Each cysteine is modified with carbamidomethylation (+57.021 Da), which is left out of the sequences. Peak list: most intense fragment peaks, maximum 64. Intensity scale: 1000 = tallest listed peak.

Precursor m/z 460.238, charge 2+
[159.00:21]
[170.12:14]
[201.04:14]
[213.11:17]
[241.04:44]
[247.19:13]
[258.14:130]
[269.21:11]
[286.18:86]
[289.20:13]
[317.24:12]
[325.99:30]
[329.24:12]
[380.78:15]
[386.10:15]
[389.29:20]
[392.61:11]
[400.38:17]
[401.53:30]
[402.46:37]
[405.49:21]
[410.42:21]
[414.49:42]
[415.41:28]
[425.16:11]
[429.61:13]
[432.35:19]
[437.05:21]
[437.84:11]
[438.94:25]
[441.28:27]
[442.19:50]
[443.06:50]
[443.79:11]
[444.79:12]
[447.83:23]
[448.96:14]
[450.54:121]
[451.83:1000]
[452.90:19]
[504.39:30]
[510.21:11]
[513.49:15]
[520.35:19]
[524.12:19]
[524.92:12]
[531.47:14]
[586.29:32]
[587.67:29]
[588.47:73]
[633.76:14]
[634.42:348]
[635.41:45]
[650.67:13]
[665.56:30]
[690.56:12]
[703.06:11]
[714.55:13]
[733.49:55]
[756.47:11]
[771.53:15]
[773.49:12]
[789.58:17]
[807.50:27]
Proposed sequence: WVNMIEK
Assignment confidence: fairly confident, 95%
Alternative assignments: none
Modifications: none
Bonds covered: 3 of 6
Protein's organism: Bacillus subtilis
Measured neutral mass: 918.461 Da
Cleavage: one end was not made by the enzyme
Fragment ions:
[159.00:21] "n/a"
[170.12:14] "n/a"
[201.04:14] "n/a"
[213.11:17] "n/a"
[241.04:44] "n/a"
[247.19:13] "n/a"
[258.14:130] "a2 or y2-H2O"
[269.21:11] "n/a"
[286.18:86] "b2"
[289.20:13] "n/a"
[317.24:12] "n/a"
[325.99:30] "n/a"
[329.24:12] "n/a"
[380.78:15] "n/a"
[386.10:15] "n/a"
[389.29:20] "y3"
[392.61:11] "n/a"
[400.38:17] "n/a"
[401.53:30] "n/a"
[402.46:37] "n/a"
[405.49:21] "n/a"
[410.42:21] "n/a"
[414.49:42] "n/a"
[415.41:28] "n/a"
[425.16:11] "n/a"
[429.61:13] "n/a"
[432.35:19] "n/a"
[437.05:21] "n/a"
[437.84:11] "n/a"
[438.94:25] "n/a"
[441.28:27] "n/a"
[442.19:50] "n/a"
[443.06:50] "n/a"
[443.79:11] "n/a"
[444.79:12] "n/a"
[447.83:23] "n/a"
[448.96:14] "n/a"
[450.54:121] "n/a"
[451.83:1000] "n/a"
[452.90:19] "n/a"
[504.39:30] "n/a"
[510.21:11] "n/a"
[513.49:15] "n/a"
[520.35:19] "n/a"
[524.12:19] "n/a"
[524.92:12] "n/a"
[531.47:14] "n/a"
[586.29:32] "n/a"
[587.67:29] "n/a"
[588.47:73] "n/a"
[633.76:14] "n/a"
[634.42:348] "y5"
[635.41:45] "y5 isotope"
[650.67:13] "n/a"
[665.56:30] "n/a"
[690.56:12] "n/a"
[703.06:11] "n/a"
[714.55:13] "n/a"
[733.49:55] "y6"
[756.47:11] "n/a"
[771.53:15] "n/a"
[773.49:12] "n/a"
[789.58:17] "n/a"
[807.50:27] "n/a"

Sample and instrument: The material is from Bacillus subtilis subsp. subtilis str. 168. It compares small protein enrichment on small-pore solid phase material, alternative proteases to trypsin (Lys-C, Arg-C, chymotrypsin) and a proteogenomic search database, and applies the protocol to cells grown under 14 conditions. The sample: strain: 168 trp+; material: cells (intracellular proteins); extract: Lys-C digest; method: LTQ Orbitrap Elite, CID. Protease: trypsin. Peptide fragmentation: CID. Expect fragment mass errors of up to 0.5 m/z.